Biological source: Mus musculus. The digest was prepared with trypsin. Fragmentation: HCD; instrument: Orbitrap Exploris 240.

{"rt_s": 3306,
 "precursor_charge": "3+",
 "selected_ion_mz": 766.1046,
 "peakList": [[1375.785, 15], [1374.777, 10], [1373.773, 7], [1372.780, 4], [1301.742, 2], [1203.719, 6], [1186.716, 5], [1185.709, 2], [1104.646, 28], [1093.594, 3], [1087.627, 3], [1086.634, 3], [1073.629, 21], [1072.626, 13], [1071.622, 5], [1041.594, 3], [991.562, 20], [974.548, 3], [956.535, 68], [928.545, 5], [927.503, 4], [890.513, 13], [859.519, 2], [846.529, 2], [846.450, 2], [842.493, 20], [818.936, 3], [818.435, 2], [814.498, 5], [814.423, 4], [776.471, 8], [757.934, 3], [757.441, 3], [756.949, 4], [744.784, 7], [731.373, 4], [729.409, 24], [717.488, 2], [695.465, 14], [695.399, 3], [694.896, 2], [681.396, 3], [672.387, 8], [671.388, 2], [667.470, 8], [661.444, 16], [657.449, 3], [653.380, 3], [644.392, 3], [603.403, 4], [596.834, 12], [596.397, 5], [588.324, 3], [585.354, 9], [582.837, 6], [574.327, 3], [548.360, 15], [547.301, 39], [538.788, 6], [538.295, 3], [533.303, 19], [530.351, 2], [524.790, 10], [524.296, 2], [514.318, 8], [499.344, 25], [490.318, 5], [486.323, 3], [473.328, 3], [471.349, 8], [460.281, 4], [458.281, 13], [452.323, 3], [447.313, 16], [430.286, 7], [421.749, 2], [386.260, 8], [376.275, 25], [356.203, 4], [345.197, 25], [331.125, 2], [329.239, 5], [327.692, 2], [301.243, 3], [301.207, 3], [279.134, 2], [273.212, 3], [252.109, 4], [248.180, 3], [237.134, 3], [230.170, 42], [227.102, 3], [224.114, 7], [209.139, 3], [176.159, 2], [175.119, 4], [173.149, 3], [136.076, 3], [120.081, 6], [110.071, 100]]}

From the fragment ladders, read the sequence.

Precursor m/z 766.1046 at 3+ works out to 2295.292 Da neutral mass.

Stepping through the y ions from the C-terminus, beginning from water plus a proton (19.018):
y1 376.275: +357.257 = K(+229.16)
y2 447.313: +71.038 = A
y3 548.360: +101.047 = T
y4 661.444: +113.084 = L/I
y5 776.471: +115.027 = D
y6 890.513: +114.042 = N
y7 991.562: +101.049 = T
y8 1104.646: +113.084 = L/I
y9 1203.719: +99.073 = V
The last y ion falls 1092.58 short of MH+, which corresponds to an unresolved gap

b series, read from the N-terminus, beginning at a proton (1.007):
b1 301.207: +300.200 = A with the terminal +229.16
b ion 514.318: +213.111 = a gap consistent with G + R, or N + V
b ion 585.354: +71.036 = A
b ion 672.387: +87.033 = S
b ion 729.409: +57.022 = G
b ion 842.493: +113.084 = L/I
b ion 956.535: +114.042 = N
b ion 1093.594: +137.059 = H

The steps fix (+229.16)-A<213.111>ASGLNHVLTNDLTAK(+229.16), where a mass stands for residues that they leave open. Leu and Ile weigh the same, so both are written L.

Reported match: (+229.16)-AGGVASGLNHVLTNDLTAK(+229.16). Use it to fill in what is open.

GGV weighs 213.111, for the gap of 213.111.
Its calculated mass is 2295.295 Da, and the precursor gives 2295.292.

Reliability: high
Interpreted peaks:
* 110.071 = imm H
* 209.139 = int HV-CO
* 224.114 = int NH-CO
* 230.170 = tag ion
* 237.134 = int HV
* 252.109 = int NH
* 273.212 = a1
* 301.207 = b1
* 331.125 = int TND
* 376.275 = y1
* 430.286 = y2-NH3
* 447.313 = y2
* 486.323 = a4
* 514.318 = b4
* 530.351 = y3-H2O
* 538.295 = b10-H2O++
* 538.788 = b10-NH3++
* 547.301 = b10++
* 548.360 = y3
* 585.354 = b5
* 588.324 = b11-NH3++
* 596.834 = b11++
* 644.392 = a6
* 653.380 = b12++
* 661.444 = y4
* 672.387 = b6
* 694.896 = b13-H2O++
* 695.399 = b13-H2O++ M+1
* 729.409 = b7
* 776.471 = y5
* 814.498 = a8
* 818.435 = b15++
* 818.936 = b15++ M+1
* 842.493 = b8
* 890.513 = y6
* 928.545 = a9
* 956.535 = b9
* 991.562 = y7
* 1086.634 = y8-H2O
* 1087.627 = y8-NH3
* 1093.594 = b10
* 1104.646 = y8
* 1185.709 = y9-H2O
* 1203.719 = y9